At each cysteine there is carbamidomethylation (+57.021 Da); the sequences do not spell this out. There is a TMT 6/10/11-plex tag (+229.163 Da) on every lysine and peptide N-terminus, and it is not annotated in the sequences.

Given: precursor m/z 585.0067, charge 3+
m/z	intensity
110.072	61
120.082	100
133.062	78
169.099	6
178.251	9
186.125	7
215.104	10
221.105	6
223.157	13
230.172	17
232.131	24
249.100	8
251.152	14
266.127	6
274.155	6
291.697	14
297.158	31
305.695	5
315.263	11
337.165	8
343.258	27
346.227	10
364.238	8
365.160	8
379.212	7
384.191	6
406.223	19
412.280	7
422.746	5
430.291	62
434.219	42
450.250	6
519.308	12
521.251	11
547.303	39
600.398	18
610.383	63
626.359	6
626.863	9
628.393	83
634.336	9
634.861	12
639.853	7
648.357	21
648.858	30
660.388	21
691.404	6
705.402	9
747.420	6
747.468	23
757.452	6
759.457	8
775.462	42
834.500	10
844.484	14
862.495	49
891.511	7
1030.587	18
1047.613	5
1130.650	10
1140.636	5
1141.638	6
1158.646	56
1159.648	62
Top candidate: ISPTFSPAQHIIVN (very strong)
Chemical formula: C78[13C]4H130N19[15N]O22
Error: +11.9 ppm
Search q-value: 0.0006
Protein match: Tryptophan synthase beta chain (trpB, B8FVH6)
Measured neutral mass: 1751.998 Da
Termini: one end was not made by the enzyme
Order not shown by the fragments: P3-T4, P7-A8
Fragment assignments: {"133.062": "y1", "232.131": "y2", "891.511": "y8", "343.258": "b1", "430.291": "b2", "628.393": "b4", "775.462": "b5", "862.495": "b6", "1030.587": "b8", "1158.646": "b9", "648.357": "b10^2", "215.104": "y2-NH3", "412.280": "b2-H2O", "610.383": "b4-H2O", "757.452": "b5-H2O", "844.484": "b6-H2O", "1140.636": "b9-H2O", "315.263": "a1", "600.398": "a4", "747.468": "a5", "834.500": "a6", "1130.650": "a9", "169.099": "int PA", "223.157": "int HI-CO", "251.152": "int HI", "266.127": "int QH", "297.158": "int PAQ", "337.165": "int AQH", "364.238": "int HII", "379.212": "int QHI", "384.191": "int SPAQ", "434.219": "int PAQH", "450.250": "int AQHI", "547.303": "int PAQHI", "660.388": "int PAQHII", "110.072": "imm H", "120.082": "imm F", "230.172": "intact tag", "648.858": "b10^2 iso1", "1141.638": "b9-H2O iso1", "1159.648": "b9 iso1"}

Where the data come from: Sample species: Desulfitobacterium hafniense DCB-2. Conditions of this sample: strain: DCB-2; material: cells; extract: OFF-Gel peptide fraction; fraction: 09. Digestion enzyme: trypsin. The measurements used Orbitrap Fusion Lumos as the mass spectrometer and HCD for fragmentation.